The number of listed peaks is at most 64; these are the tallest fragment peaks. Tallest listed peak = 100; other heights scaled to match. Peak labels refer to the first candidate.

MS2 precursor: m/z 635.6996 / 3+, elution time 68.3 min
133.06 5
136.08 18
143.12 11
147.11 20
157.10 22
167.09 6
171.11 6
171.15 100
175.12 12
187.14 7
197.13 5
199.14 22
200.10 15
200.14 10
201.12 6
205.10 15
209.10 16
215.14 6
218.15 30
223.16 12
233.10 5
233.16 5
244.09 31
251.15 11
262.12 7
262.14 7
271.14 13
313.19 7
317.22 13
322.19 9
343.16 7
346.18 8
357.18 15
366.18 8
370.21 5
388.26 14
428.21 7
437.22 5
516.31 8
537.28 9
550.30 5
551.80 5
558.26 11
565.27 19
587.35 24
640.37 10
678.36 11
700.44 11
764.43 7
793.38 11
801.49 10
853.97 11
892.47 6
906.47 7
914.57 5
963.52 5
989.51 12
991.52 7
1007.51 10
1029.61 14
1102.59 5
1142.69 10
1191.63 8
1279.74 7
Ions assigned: 147.11 (y1 +K); 218.15 (y2 +A); 317.22 (y3 +V); 388.26 (y4 +A); 516.31 (y5 +Q); 587.35 (y6 +A); 700.44 (y7 +L); 801.49 (y8 +T); 914.57 (y9 +L); 1142.69 (y11 +ID); 1279.74 (y12 +H); 640.37 (y12(2+)); 853.97 (y16(2+)); 199.14 (b2 +VV); 991.52 (b9); 200.14 (y2-H2O); 201.12 (y2-NH3); 171.15 (a2); 963.52 (a9); 143.12 (AV-CO internal); 171.11 (AV internal); 187.14 (LT-CO internal); 197.13 (LT-H2O internal); 200.10 (AQ internal); 209.10 (AH internal); 215.14 (LT internal); 223.16 (HI-CO internal); 244.09 (DQ internal); 251.15 (HI internal); 271.14 (AQA internal); 313.19 (QLA internal); 322.19 (LAH internal); 343.16 (VDQ internal); 357.18 (DQL internal); 366.18 (HID internal); 370.21 (AQAV internal); 428.21 (DQLA internal); 437.22 (AHID internal)
Assignment: VVDQLAHIDLTLAQAVAK (almost certain)
Modifications: none
Elemental formula: C85H145N23O26
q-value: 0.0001
Protein: Catalase HPII (katE, P21179)
Residues: 543-560

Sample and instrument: The sample derives from Escherichia coli. The sample was digested using trypsin. Which instrument and fragmentation? Q Exactive and HCD.